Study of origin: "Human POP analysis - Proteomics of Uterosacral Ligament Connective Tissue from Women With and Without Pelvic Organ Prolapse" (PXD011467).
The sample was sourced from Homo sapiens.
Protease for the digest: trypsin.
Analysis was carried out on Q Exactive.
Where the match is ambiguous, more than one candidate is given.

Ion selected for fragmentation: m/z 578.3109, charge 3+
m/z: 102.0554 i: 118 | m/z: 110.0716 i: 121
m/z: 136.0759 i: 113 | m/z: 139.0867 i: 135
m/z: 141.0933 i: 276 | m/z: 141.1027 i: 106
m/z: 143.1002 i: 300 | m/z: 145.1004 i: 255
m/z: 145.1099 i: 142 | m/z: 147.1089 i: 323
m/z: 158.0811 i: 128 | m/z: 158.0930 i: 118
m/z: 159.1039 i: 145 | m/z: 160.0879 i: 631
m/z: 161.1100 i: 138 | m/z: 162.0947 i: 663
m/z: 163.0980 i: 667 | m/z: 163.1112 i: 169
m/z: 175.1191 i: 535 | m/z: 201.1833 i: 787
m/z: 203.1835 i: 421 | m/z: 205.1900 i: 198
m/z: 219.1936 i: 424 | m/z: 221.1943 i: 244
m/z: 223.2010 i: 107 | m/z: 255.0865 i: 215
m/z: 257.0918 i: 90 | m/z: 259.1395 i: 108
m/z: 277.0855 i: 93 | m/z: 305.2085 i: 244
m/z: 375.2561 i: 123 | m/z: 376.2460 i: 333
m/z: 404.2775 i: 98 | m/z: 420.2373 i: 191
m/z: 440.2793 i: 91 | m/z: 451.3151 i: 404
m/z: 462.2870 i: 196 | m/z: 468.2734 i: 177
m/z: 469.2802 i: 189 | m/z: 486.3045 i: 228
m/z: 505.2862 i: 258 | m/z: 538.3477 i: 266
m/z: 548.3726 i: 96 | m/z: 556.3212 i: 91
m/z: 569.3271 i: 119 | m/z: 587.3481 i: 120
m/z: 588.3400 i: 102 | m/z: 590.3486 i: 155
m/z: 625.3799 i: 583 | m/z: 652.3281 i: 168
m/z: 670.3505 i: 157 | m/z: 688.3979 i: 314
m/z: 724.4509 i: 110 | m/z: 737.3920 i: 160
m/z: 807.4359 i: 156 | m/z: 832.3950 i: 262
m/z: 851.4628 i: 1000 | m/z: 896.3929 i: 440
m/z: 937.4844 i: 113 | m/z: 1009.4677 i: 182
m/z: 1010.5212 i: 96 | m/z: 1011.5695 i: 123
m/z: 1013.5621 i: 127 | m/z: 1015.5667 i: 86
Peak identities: 451.3151: y1, 538.3477: y2, 625.3799: y3, 724.4509: y4, 376.2460: b1, 505.2862: b2, 652.3281: b3, 896.3929: b5, 1009.4677: b6, 468.2734: y6-NH3++, 670.3505: y9-H2O++, 832.3950: b5-CH4SO, 102.0554: imm E, 305.2085: intact tag
Suggested sequence: [iTRAQ8plex]-AEM[Oxidation]EDLVSSK[iTRAQ8plex] [0.99]
Modified residues: an iTRAQ 8-plex tag on the N-terminus, oxidation on M3 and an iTRAQ 8-plex tag on K10
Calculated monoisotopic mass: 1731.9174 Da
Precursor mass error: -3.8 ppm
Intensity explained: 24%
Protein: Myosin-11 (MYH11, P35749)
Location: 1511-1520
Protein's organism: Homo sapiens
Order not shown by the fragments: E4-D5